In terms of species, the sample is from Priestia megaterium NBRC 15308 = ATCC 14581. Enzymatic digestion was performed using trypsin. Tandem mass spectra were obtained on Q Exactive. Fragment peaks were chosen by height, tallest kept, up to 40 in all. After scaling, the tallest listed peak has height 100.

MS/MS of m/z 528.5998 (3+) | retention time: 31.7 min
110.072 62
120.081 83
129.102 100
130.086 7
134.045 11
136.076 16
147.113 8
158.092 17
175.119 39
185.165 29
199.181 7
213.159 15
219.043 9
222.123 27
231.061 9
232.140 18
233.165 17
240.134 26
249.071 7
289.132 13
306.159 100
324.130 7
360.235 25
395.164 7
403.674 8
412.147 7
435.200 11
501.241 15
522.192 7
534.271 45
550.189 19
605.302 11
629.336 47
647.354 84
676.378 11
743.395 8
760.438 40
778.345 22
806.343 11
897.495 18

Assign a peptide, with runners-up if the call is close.
EKQDADHLIVEMR (prob. 0.99)

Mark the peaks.
y(2) = 306.16; y(5) = 647.35; imm. H = 110.07; y(4) = 534.27; y(6) = 760.44; y(1) = 175.12; int IV-CO = 185.17; b(2)-H2O = 240.13; y(7) = 897.50; y(1)-NH3 = 158.09; int IV = 213.16; y(2)-NH3 = 289.13; b(7)-H2O = 806.34; y(3) = 435.20; b(7)-H2O++ = 403.67; int ADH = 324.13

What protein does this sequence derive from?
Serine--tRNA ligase (serS, A0A0B6AWZ1), residues 65 to 77.

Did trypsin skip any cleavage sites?
Missed sites: 1, after K2.

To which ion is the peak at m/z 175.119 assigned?
That peak, m/z 175.119, is y(1): the last residue (R), charge 1+.